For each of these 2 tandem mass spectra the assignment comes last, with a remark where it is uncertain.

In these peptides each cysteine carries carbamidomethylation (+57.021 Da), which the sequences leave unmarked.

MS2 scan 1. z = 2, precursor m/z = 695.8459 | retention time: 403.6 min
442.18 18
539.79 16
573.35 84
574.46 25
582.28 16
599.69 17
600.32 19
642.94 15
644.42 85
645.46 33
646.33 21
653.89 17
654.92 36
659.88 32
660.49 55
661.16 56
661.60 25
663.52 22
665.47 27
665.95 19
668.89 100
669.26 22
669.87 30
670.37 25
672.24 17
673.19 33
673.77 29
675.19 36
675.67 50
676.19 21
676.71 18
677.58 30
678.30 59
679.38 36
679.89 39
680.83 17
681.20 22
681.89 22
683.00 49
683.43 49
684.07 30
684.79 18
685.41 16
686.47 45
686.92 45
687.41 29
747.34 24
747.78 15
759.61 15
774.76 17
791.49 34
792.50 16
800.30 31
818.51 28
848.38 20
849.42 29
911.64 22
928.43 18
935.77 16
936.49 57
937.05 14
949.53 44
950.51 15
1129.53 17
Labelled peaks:
| m/z | ion |
|---|---|
| 442.18 | b3 |
| 573.35 | y5 |
| 574.46 | y5 M+1 |
| 582.28 | b5-H2O |
| 600.32 | b5 |
| 644.42 | y6 |
| 645.46 | y6 M+1 |
| 686.92 | p-H2O++ |
| 747.34 | b6 |
| 791.49 | y7 |
| 792.50 | y7 M+1 |
| 818.51 | b7 |
| 848.38 | y8 |
| 949.53 | y9 |
| 950.51 | y9 M+1 |
| 1129.53 | b10 |
Candidate: FFM[Oxidation]TGFAPLTSR
Probability correct: 99%

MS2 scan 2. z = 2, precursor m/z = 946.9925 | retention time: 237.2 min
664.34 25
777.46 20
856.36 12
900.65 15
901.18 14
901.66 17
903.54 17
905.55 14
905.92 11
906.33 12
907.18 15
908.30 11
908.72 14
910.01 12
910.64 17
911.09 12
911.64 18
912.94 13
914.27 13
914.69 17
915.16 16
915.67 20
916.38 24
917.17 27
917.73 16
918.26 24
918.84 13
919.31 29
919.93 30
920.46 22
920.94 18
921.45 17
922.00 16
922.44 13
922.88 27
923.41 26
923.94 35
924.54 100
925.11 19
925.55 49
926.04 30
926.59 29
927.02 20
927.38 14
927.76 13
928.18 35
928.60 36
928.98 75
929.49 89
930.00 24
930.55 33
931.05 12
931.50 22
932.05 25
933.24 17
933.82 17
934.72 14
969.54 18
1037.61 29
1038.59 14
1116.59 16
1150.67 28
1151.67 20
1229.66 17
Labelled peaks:
| m/z | ion |
|---|---|
| 664.34 | y5 |
| 777.46 | y6 |
| 856.36 | b8 |
| 924.54 | y7 |
| 969.54 | b9 |
| 1037.61 | y8 |
| 1038.59 | y8 M+1 |
| 1116.59 | b10 |
| 1150.67 | y9 |
| 1151.67 | y9 M+1 |
| 1229.66 | b11 |
Candidate: DVEGQN[Deamidated]VLLFIDNIFR
Probability correct: 40%
Competing matches: DVEGQ[Deamidated]NVLLFIDNIFR (prob. 20%); none of these (prob. 40%)

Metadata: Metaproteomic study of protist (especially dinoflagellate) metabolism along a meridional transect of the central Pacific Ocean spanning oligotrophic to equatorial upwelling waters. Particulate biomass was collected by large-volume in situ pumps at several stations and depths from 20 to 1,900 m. Filters extracted with SDS detergent method; 2 µg peptides injected on Dionex RSLCnano with online 2D active modulation, Orbitrap Fusion, MS1 380-1580 m/z at 240K resolution, data-dependent MS2. Sample conditions: organism: marine plankton community; material: particulate biomass on filter; setting: 500 m depth; station: 5. The proteins had been digested by trypsin. MS/MS acquired on Orbitrap Fusion. MS2 resolution: low (0.5 m/z tolerance).